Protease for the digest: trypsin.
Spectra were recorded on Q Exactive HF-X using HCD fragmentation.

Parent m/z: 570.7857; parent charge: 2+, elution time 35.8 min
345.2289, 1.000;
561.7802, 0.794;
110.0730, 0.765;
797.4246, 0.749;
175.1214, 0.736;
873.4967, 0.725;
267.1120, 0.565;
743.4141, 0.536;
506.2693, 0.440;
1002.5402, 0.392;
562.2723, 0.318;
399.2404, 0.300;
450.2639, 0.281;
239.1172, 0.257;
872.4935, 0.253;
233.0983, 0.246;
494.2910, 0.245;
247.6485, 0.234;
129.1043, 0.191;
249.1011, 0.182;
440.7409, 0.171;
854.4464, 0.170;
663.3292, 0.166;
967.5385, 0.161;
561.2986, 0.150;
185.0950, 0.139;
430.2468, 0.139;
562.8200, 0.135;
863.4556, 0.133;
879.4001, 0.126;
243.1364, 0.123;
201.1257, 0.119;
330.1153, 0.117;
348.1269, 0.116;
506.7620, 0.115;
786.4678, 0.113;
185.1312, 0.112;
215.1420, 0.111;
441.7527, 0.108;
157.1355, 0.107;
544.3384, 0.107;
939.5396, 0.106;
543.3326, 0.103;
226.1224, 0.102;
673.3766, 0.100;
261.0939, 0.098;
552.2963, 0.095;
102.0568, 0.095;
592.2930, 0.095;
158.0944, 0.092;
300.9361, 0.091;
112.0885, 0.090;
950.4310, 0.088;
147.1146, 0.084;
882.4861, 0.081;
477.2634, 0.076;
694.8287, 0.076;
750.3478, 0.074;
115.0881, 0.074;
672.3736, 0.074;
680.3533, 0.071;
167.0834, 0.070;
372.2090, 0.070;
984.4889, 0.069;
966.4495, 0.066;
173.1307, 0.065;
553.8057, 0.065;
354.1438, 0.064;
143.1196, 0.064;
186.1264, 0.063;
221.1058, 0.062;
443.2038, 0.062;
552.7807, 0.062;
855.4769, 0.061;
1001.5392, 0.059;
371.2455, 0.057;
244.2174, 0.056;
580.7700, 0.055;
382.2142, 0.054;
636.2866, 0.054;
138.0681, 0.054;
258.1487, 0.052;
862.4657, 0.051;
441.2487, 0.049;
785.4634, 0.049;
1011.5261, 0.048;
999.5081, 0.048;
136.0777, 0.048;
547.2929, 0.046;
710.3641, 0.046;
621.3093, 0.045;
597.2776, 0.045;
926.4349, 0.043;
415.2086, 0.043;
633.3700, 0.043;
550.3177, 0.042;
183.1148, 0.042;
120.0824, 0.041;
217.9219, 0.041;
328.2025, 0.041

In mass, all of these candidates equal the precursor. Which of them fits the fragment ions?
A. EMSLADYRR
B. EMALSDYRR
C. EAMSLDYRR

The answer is A. The b and y ion matches total 7 for A, 5 for B and 3 for C.

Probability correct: 95%
Matched peaks: 102.0568 (a1), 112.0885 (immonium R-NH3), 136.0777 (immonium Y), 158.0944 (y1-NH3), 175.1214 (y1), 233.0983 (a2), 261.0939 (b2), 330.1153 (b3-H2O), 348.1269 (b3), 440.7409 (y7++), 443.2038 (b4-H2O), 477.2634 (y3-NH3), 494.2910 (y3), 561.7802 (p-H2O++), 562.2723 (p-NH3++), 592.2930 (y4-NH3), 663.3292 (y5-NH3), 680.3533 (y5), 862.4657 (y7-H2O), 863.4556 (y7-NH3), 966.4495 (b8), 1011.5261 (y8)
Likely also present: HESLELPASR (2+), giving 267.1120 (b2), 354.1438 (b3), 430.2468 (y4), 543.3326 (y5), 672.3736 (y6), 785.4634 (y7), 872.4935 (y8), 1001.5392 (y9)